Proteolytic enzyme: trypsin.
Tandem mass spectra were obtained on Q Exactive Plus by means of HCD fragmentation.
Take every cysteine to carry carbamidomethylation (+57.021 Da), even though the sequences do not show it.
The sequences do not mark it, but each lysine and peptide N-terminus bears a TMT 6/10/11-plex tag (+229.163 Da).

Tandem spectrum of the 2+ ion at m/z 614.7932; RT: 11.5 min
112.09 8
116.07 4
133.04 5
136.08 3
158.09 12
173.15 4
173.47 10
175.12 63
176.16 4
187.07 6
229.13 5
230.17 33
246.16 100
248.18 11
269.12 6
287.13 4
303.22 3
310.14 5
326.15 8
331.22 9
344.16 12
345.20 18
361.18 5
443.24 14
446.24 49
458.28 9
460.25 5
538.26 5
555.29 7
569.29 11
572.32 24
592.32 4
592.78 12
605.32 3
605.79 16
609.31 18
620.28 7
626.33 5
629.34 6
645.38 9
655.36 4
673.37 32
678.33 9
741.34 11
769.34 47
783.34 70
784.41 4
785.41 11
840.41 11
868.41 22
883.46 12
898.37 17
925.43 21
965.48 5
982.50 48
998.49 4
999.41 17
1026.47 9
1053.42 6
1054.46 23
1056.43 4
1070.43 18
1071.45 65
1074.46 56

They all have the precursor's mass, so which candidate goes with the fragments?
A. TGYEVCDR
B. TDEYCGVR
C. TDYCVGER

Candidate C.

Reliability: near certain, 99%
Identified fragments:
- y1, 175.12
- y3, 361.18
- y4, 460.25
- y5, 620.28
- y6, 783.34
- y7, 898.37
- b1, 331.22
- b2, 446.24
- b3, 609.31
- b4, 769.34
- b5, 868.41
- b6, 925.43
- b7, 1054.46
- y1-NH3, 158.09
- y2-NH3, 287.13
- y3-NH3, 344.16
- a1, 303.22
- a4, 741.34
- a5, 840.41
- a7, 1026.47
- prec-H2O 2+, 605.79
- R-NH3 immonium, 112.09
- C(cam) immonium, 133.04
- Y immonium, 136.08
- tag ion, 230.17
Probably co-isolated: DLNTPPDAR/2 at m/z 614.33, with y2 246.16, b2 458.28, y5 555.29, b3 572.32, b4 673.37, y8 883.46, b7 982.50